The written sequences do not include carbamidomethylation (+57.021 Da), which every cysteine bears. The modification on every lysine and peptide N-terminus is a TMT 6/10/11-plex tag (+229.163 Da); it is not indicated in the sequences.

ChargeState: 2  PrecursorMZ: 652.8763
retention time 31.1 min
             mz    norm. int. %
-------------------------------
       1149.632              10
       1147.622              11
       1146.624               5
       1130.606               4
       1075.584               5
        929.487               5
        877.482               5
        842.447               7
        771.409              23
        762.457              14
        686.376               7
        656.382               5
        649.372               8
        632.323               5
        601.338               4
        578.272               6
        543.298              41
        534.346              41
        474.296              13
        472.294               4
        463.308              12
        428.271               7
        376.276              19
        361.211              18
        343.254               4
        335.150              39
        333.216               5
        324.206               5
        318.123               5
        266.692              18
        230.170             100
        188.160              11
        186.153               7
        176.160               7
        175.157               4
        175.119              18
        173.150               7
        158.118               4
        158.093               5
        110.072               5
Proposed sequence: PTDLDASK
Confidence: confident
Elemental formula: C51[13C]8H99N11[15N]2O19
Explained intensity: 55%
Bond coverage: 6 of 7
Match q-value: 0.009
Neutral mass: 1303.738 Da
Residues the ladder does not order: P1-T2
Assigned peaks:
230.170 → intact tag
376.276 → y1
428.271 → b2
463.308 → y2
534.346 → y3
543.298 → b3
649.372 → y4
656.382 → b4
762.457 → y5
771.409 → b5
842.447 → b6
877.482 → y6
929.487 → b7

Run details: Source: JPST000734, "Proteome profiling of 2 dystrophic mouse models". This sample is of Mus musculus origin. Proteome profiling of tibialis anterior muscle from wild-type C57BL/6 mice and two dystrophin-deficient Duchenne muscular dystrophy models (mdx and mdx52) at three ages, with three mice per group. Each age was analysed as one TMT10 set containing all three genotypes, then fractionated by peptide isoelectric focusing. Conditions of this sample: strain: C57BL/6 background; material: tibialis anterior muscle; health: mixed: healthy and Duchenne muscular dystrophy models; multiplexed genotypes: wild type, mdx, mdx52 (3 mice each); fraction: IEF fraction 25. Digestion: trypsin. Spectra from Q Exactive, fragmentation method HCD.